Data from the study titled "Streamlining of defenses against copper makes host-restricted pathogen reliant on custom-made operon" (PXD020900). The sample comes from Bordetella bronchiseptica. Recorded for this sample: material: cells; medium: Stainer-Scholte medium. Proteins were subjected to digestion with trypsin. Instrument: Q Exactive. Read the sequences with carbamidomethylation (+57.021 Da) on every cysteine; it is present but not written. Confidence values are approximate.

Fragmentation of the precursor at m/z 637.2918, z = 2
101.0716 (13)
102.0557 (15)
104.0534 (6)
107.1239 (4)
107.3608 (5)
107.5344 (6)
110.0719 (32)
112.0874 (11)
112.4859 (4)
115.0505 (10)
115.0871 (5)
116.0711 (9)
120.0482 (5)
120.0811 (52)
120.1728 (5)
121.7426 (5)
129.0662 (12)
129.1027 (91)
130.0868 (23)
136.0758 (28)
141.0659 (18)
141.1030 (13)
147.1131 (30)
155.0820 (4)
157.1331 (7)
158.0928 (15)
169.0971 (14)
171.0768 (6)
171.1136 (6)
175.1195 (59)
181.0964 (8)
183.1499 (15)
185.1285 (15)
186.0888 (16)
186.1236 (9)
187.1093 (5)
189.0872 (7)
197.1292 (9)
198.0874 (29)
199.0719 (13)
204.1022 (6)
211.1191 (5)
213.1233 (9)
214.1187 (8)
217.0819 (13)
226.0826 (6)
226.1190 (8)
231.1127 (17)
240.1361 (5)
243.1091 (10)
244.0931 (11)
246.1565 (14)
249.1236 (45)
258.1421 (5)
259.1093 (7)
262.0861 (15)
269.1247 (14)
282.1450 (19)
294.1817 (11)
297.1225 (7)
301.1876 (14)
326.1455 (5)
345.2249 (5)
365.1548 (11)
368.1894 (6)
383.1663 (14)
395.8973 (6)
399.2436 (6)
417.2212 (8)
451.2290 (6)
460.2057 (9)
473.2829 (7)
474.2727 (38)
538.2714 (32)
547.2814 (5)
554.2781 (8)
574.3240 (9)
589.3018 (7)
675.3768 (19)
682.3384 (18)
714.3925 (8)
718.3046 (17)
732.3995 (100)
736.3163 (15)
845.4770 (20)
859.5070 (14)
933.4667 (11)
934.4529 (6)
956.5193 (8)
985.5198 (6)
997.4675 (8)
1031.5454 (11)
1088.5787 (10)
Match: EFSEKDPM[+15.9949]FK - probable, 90%
Monoisotopic mass: 1272.5696 Da | Error: -0.5 ppm | Residues whose order the peaks leave open: E1-F2, S3-D6, P7-M8
Interpreted peaks:
102.0557 → a1
104.0534 → imm(M)
120.0811 → imm(F)
129.1027 → y1-H2O
130.0868 → y1-NH3
147.1131 → y1
249.1236 → a2
259.1093 → b2-H2O
294.1817 → y2
474.2727 → y4-CH4SO
538.2714 → y4
589.3018 → y5-CH4SO
718.3046 → b6-H2O
736.3163 → b6
933.4667 → y8-CH4SO
997.4675 → y8